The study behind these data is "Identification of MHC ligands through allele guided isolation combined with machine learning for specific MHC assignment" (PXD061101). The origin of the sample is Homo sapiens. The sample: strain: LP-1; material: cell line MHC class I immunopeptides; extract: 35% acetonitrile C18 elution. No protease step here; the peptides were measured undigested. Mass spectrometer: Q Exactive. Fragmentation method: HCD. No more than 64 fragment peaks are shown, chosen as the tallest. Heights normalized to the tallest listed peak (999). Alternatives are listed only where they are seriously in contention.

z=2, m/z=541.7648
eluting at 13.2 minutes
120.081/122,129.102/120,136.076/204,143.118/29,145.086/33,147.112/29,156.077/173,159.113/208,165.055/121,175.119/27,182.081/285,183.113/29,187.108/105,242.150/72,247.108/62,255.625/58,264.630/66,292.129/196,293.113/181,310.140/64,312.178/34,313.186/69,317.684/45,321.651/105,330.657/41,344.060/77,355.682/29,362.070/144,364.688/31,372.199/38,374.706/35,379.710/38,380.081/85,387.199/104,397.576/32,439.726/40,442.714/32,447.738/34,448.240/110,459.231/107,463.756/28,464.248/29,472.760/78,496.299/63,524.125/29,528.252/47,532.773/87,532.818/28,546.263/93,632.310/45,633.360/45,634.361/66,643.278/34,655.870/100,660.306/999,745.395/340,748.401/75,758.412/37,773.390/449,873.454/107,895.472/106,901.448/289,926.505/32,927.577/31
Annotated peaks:
182.08 y1
310.14 y2
372.20 b3
459.23 b4
546.26 b5
660.31 b6
330.66 b6 2+
773.39 b7
387.20 b7 2+
901.45 b8
292.13 y2-H2O
293.11 y2-NH3
528.25 b5-H2O
264.63 b5-H2O 2+
643.28 b6-NH3
321.65 b6-H2O 2+
442.71 b8-NH3 2+
632.31 a6
745.40 a7
873.45 a8
242.15 internal-LQ
136.08 immonium Y
Putative IDs:
  RTNSSNLQY [0.99]
Mods: none; Error: -0.2 ppm; Cleavages seen: 6 of 8; Observed mass: 1081.515 Da